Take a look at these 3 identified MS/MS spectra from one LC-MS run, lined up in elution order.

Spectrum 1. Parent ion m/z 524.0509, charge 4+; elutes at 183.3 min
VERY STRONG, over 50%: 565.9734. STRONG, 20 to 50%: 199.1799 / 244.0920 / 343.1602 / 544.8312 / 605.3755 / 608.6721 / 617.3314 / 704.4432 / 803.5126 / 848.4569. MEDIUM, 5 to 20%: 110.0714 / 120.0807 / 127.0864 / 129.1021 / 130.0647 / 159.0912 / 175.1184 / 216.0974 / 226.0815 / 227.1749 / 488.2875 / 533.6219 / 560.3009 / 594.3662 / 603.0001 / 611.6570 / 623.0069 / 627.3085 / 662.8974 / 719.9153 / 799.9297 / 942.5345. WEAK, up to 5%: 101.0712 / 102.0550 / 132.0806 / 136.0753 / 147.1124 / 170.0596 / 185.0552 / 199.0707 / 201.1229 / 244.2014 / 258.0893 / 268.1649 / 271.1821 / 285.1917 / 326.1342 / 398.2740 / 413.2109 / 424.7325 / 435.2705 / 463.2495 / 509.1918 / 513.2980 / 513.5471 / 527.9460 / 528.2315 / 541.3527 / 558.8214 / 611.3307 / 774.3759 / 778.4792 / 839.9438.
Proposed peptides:
- [+43.0058]-IIKPC[+57.0215]NHVLSLSFPIRR [confident, 98%]
Calculated monoisotopic mass: 2092.1728 Da
Marked peaks: 175.1184 (y1) | 541.3527 (y4) | 271.1821 (y4^2) | 488.2875 (y8^2) | 544.8312 (y9^2) | 594.3662 (y10^2) | 662.8974 (y11^2) | 719.9153 (y12^2) | 799.9297 (y13^2) | 533.6219 (y13^3) | 848.4569 (y14^2) | 565.9734 (y14^3) | 424.7325 (y14^4) | 608.6721 (y15^3) | 398.2740 (b3) | 839.9438 (y14-NH3^2) | 129.1021 (a1) | 201.1229 (internal-LS) | 258.0893 (internal-PC[+57.0215]) | 509.1918 (internal-PC[+57.0215]NH) | 110.0714 (imm. H) | 120.0807 (imm. F)

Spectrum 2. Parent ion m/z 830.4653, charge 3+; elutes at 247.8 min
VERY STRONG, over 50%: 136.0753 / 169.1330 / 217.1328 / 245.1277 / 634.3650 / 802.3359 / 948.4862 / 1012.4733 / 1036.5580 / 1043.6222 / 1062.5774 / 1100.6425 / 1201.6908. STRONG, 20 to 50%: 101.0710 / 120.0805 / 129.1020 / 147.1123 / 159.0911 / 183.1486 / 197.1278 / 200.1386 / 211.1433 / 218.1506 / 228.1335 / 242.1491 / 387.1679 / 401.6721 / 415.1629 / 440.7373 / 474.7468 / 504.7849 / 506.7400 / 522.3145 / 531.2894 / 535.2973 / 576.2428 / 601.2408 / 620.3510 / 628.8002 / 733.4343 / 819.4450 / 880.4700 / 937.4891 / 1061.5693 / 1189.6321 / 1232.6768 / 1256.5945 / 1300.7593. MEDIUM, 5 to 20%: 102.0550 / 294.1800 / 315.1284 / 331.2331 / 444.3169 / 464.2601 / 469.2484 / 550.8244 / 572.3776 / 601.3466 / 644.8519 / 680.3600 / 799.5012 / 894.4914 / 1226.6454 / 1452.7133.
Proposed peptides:
- [+43.0058]-AIVHAVGQELQVTGPFNLQLIAK [confident, 99%]
Calculated monoisotopic mass: 2488.3802 Da
Organism: Homo sapiens
Marked peaks: 147.1123 (y1) | 218.1506 (y2) | 331.2331 (y3) | 444.3169 (y4) | 572.3776 (y5) | 799.5012 (y7) | 1043.6222 (y9) | 522.3145 (y9^2) | 1100.6425 (y10) | 550.8244 (y10^2) | 1201.6908 (y11) | 601.3466 (y11^2) | 1300.7593 (y12) | 228.1335 (b2) | 464.2601 (b4) | 535.2973 (b5) | 634.3650 (b6) | 819.4450 (b8) | 948.4862 (b9) | 474.7468 (b9^2) | 1061.5693 (b10) | 531.2894 (b10^2) | 1189.6321 (b11) | 644.8519 (b12^2) | 129.1020 (y1-H2O) | 200.1386 (a2) | 315.1284 (internal-GQE) | 101.0710 (imm. Q) | 102.0550 (imm. E) | 120.0805 (imm. F)

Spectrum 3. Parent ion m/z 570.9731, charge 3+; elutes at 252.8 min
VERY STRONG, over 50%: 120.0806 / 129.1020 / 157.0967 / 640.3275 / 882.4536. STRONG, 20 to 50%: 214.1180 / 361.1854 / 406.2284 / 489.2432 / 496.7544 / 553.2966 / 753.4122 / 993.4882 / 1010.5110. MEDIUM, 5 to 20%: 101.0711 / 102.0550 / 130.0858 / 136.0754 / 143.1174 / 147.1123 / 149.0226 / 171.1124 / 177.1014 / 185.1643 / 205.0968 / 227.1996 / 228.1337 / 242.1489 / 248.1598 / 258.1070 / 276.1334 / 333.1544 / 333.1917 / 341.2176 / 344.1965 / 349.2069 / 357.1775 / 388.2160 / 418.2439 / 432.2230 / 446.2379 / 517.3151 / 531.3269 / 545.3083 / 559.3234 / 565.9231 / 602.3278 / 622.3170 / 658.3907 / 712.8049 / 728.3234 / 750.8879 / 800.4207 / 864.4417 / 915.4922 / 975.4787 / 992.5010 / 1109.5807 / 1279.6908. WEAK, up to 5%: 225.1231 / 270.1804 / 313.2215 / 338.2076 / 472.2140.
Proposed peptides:
- [+43.0058]-LGFAGLVQEISFGTTK [confident, 99%]
Calculated monoisotopic mass: 1709.8988 Da
Organism: Homo sapiens
Marked peaks: 147.1123 (y1) | 248.1598 (y2) | 349.2069 (y3) | 406.2284 (y4) | 553.2966 (y5) | 640.3275 (y6) | 753.4122 (y7) | 882.4536 (y8) | 1010.5110 (y9) | 1109.5807 (y10) | 1279.6908 (y12) | 157.0967 (b1) | 214.1180 (b2) | 361.1854 (b3) | 432.2230 (b4) | 489.2432 (b5) | 602.3278 (b6) | 130.0858 (y1-NH3) | 388.2160 (y4-H2O) | 622.3170 (y6-H2O) | 864.4417 (y8-H2O) | 992.5010 (y9-H2O) | 993.4882 (y9-NH3) | 496.7544 (y9-H2O^2) | 129.1020 (a1) | 333.1917 (a3) | 143.1174 (internal-GL-CO) | 171.1124 (internal-GL) | 177.1014 (internal-GF-CO) | 205.0968 (internal-GF) | 228.1337 (internal-VQ) | 242.1489 (internal-AGL) | 258.1070 (internal-QE) | 270.1804 (internal-GLV) | 276.1334 (internal-GFA) | 333.1544 (internal-GFAG) | 341.2176 (internal-LVQ) | 357.1775 (internal-VQE) | 101.0711 (imm. Q) | 102.0550 (imm. E) | 120.0806 (imm. F)

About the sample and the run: This sample is of Homo sapiens origin. Recorded for this sample: material: cell line; strain: 59M. Proteins were proteolysed with trypsin. Precursors were fragmented using HCD.